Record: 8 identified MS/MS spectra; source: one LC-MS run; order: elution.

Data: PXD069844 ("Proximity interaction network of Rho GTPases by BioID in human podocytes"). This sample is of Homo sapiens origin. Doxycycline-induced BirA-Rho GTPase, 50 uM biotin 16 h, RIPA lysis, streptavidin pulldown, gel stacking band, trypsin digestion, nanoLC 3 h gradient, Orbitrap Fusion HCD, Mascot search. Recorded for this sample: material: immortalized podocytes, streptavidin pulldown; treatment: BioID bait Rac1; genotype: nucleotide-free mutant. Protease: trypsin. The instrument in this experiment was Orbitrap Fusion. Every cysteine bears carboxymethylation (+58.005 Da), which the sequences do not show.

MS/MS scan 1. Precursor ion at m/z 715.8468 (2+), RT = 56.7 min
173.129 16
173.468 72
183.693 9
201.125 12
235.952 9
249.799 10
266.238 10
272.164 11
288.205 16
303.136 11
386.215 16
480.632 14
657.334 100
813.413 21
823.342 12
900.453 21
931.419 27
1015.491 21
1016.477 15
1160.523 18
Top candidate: SSQLDSGVPSSPGGR
Match confidence: 90%
Fragment matches: b3 303.14, y4 386.22, y7 657.33, y9 813.41, y10 900.45, y11 1015.49

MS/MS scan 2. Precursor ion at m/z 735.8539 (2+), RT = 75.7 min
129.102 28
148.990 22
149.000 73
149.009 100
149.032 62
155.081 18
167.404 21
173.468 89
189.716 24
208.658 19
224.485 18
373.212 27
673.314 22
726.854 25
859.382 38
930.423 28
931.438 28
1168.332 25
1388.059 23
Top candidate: QGLELAADCHLSR
Match confidence: 90%
Fragment matches: y5 673.31, precursor-H2O 2+ 726.85, y7 859.38, y8 930.42

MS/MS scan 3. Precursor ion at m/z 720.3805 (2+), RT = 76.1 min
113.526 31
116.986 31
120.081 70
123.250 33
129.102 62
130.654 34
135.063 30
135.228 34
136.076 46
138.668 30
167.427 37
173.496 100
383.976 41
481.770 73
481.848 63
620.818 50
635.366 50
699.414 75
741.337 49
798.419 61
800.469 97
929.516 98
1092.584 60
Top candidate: LSFYETGEIPRK
Match confidence: 90%
Fragment matches: immonium F 120.08, y1-H2O 129.10, immonium Y 136.08, y6 699.41, b6 741.34, y7 800.47, y8 929.52, y9 1092.58

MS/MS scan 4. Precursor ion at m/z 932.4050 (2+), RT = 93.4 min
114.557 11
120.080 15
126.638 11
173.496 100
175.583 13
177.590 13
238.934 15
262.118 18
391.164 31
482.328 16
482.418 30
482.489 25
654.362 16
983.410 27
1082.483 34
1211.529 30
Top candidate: FNEYVEVTDAQDYDR
Match confidence: 90%
Fragment matches: immonium F 120.08, b2 262.12, b3 391.16, y8 983.41, y9 1082.48, y10 1211.53

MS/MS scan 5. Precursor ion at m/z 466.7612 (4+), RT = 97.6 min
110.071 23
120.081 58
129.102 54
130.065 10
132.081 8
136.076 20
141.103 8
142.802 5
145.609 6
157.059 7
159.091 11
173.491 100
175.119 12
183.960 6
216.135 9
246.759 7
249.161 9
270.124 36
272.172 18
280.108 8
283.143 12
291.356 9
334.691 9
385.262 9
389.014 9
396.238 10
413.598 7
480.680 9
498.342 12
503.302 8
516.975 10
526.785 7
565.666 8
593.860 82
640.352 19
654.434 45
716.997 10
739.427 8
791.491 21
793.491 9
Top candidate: EWFSKPANLHGVILPR
Match confidence: 99%
Fragment matches: immonium H 110.07, immonium F 120.08, immonium W 159.09, y1 175.12, internal SK 216.14, y2 272.17, internal PAN 283.14, y3 385.26, y11 3+ 396.24, y4 498.34, y14 3+ 516.98, y11 2+ 593.86, y6 654.43, y7 791.49

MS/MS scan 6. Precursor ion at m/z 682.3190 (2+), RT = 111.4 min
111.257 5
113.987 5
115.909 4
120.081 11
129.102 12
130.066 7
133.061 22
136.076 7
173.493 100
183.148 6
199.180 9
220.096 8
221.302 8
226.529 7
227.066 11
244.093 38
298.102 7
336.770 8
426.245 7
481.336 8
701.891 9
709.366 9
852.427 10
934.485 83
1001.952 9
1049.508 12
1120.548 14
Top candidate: DQADPQCLFLR
Match confidence: 90%
Fragment matches: immonium F 120.08, b2-NH3 227.07, b2 244.09, b3-NH3 298.10, y5 709.37, y7 934.49, y8 1049.51, y9 1120.55

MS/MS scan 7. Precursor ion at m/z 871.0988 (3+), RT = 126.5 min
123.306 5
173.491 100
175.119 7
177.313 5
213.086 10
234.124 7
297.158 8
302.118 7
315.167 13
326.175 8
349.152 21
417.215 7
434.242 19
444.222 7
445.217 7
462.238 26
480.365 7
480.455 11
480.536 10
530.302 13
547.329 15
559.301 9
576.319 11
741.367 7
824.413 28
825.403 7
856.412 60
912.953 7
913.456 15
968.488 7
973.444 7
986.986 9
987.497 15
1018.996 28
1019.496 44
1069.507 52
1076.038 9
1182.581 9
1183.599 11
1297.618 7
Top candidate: LSNFLPDLPGM(+15.99)IDLPGSHDNSSLR
Match confidence: 90%
Fragment matches: y1 175.12, b3-H2O 297.16, internal PGM(+15.99) 302.12, b3 315.17, internal LPD 326.18, internal SNF 349.15, a4 434.24, b4-H2O 444.22, b4 462.24, y5 576.32, y16-CH4SO 2+ 824.41, y16 2+ 856.41, y17 2+ 912.95, y17 2+ 13C 913.46, y19 2+ 1019.00, y19 2+ 13C 1019.50, y10 1069.51, y11 1182.58, b11-H2O 1183.60, y12 1297.62

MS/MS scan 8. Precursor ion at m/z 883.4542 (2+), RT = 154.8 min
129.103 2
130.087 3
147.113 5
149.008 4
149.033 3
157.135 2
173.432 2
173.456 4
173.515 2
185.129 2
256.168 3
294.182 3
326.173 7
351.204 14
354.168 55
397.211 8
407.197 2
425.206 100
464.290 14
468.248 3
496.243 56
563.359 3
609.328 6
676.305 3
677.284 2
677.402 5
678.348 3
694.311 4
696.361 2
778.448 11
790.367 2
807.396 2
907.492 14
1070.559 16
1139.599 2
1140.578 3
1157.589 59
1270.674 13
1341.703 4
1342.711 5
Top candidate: (-17.03)-QELAAISYETNVLGFK
Match confidence: 99%
Fragment matches: y1-H2O 129.10, y1-NH3 130.09, y1 147.11, internal LA-CO 157.14, internal LA 185.13, internal LAA 256.17, y2 294.18, a3 326.17, y3 351.20, b3 354.17, a4 397.21, b4-H2O 407.20, b4 425.21, y4 464.29, a5 468.25, b5 496.24, y5 563.36, b6 609.33, y6 677.40, b7-H2O 678.35, b7 696.36, y7 778.45, y8 907.49, y9 1070.56, y10 1157.59, y11 1270.67, y12 1341.70, y12 13C 1342.71